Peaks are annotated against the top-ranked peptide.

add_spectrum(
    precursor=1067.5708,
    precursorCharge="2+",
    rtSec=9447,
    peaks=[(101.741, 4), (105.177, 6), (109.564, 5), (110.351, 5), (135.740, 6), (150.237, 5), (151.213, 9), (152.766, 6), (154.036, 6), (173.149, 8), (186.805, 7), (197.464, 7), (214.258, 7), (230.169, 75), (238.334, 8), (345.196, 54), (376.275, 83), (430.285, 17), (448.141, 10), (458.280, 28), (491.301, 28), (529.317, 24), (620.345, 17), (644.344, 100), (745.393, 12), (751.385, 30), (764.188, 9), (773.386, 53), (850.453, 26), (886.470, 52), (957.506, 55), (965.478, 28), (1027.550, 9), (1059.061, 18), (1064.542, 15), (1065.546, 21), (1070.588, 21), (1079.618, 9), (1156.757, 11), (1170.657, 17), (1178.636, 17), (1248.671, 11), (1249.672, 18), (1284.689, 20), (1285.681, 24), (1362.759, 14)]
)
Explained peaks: b4 = 644.344, y1 = 376.275, cleaved tag = 230.169, b7 = 957.506, b1 = 345.196, b5 = 773.386, b6 = 886.470, y4 = 751.385, y2 = 491.301, b2 = 458.280, y6 = 965.478, y5 = 850.453, b3 = 529.317, b8 = 1070.588, b10 = 1284.689, parent-17^2+ = 1059.061, y3 = 620.345, a2 = 430.285, y7 = 1064.542, a5 = 745.393, y9 = 1248.671
Peptide call: [+229.1629]-DLADELALVDVMEDK[+229.1629] (confident, 99%)
Calculated mass: 2133.1281 Da; Cleavages seen: 14 of 14; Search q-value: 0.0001; Protein: L-lactate dehydrogenase (LDHA, A0ABI7YCM0); Protein positions: 72-86; Species: Felis catus; Order not shown by the fragments: none

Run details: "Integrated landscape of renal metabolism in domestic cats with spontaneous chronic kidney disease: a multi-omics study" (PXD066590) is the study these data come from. The sample derives from Felis catus. Conditions of this sample: material: kidney cortex. Protease: trypsin. Source instrument: Orbitrap Fusion Lumos.